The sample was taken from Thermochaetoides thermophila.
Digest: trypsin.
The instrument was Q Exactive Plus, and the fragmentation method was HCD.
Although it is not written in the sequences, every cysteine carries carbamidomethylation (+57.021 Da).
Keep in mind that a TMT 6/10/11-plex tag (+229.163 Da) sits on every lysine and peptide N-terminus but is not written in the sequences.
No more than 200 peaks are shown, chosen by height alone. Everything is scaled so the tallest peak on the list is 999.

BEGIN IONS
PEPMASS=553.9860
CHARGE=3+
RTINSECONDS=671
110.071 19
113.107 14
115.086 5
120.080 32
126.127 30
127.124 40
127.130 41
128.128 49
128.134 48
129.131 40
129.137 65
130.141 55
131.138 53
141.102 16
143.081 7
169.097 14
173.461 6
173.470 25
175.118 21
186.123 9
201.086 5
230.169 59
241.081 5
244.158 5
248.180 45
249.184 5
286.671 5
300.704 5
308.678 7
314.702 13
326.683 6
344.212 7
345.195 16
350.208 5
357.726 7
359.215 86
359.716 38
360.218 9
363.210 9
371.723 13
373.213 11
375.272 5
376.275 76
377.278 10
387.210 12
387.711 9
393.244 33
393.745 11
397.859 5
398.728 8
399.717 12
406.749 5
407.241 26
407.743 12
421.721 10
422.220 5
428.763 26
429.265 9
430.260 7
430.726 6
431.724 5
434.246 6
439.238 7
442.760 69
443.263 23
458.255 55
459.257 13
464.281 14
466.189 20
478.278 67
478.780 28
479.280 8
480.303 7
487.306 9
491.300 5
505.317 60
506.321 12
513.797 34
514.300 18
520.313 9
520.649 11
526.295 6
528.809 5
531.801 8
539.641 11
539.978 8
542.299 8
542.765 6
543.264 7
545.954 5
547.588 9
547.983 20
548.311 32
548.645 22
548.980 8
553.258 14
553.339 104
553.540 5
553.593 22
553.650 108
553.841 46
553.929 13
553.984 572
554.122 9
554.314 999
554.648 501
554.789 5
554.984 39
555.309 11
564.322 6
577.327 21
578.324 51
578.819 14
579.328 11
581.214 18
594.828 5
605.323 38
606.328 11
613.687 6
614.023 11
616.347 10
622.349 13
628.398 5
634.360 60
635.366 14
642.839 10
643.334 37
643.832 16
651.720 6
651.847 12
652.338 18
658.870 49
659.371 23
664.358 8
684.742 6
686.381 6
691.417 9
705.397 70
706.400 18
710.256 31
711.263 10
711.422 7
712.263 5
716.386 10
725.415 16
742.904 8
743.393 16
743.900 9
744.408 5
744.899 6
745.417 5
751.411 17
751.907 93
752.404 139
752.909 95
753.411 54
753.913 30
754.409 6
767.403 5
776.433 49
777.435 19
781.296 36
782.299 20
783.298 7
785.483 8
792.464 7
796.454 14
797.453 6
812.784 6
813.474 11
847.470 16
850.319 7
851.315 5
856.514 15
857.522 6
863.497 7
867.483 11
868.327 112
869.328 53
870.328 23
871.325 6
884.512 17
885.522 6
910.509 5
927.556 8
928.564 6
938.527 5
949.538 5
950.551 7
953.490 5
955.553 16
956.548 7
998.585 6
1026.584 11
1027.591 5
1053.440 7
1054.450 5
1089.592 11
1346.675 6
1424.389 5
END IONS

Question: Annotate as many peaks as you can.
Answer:
376.275 y1 +K
505.317 y2 +E
634.360 y3 +E
705.397 y4 +A
776.433 y5 +A
847.470 y6 +A
628.398 b3 +RLE
314.702 b3²⁺
371.723 b4²⁺ +N
813.474 b5 +A
407.241 b5²⁺
884.512 b6 +A
442.760 b6²⁺
955.553 b7 +A
478.278 b7²⁺
1026.584 b8 +A
513.797 b8²⁺
642.839 b10²⁺ +EE
487.306 y2-H2O
244.158 y2-H2O²⁺
616.347 y3-H2O
308.678 y3-H2O²⁺
725.415 b4-NH3
363.210 b4-NH3²⁺
796.454 b5-NH3
398.728 b5-NH3²⁺
867.483 b6-NH3
434.246 b6-NH3²⁺
938.527 b7-NH3
785.483 a5
856.514 a6
927.556 a7
998.585 a8
547.983 p-H2O³⁺
548.311 p-NH3³⁺
553.984 p³⁺
230.169 whole tag
126.127 tag reporter
127.124 tag reporter
127.130 tag reporter
128.128 tag reporter
128.134 tag reporter
129.131 tag reporter
129.137 tag reporter
130.141 tag reporter
131.138 tag reporter
377.278 y1 isotope
407.743 b5²⁺ isotope
443.263 b6²⁺ isotope
478.780 b7²⁺ isotope
479.280 b7²⁺ 2nd isotope
506.321 y2 isotope
514.300 b8²⁺ isotope
548.645 p-NH3³⁺ isotope
548.980 p-NH3³⁺ 2nd isotope
554.314 p³⁺ isotope
554.648 p³⁺ 2nd isotope
554.984 p³⁺ 3rd isotope
635.366 y3 isotope
706.400 y4 isotope
777.435 y5 isotope
797.453 b5-NH3 isotope
857.522 a6 isotope
885.522 b6 isotope
928.564 a7 isotope
956.548 b7 isotope
1027.591 b8 isotope

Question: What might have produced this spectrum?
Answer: RLENAAAAEEK - 99%

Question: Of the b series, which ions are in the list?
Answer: b3, b4, b5, b6, b7, b8 and b10.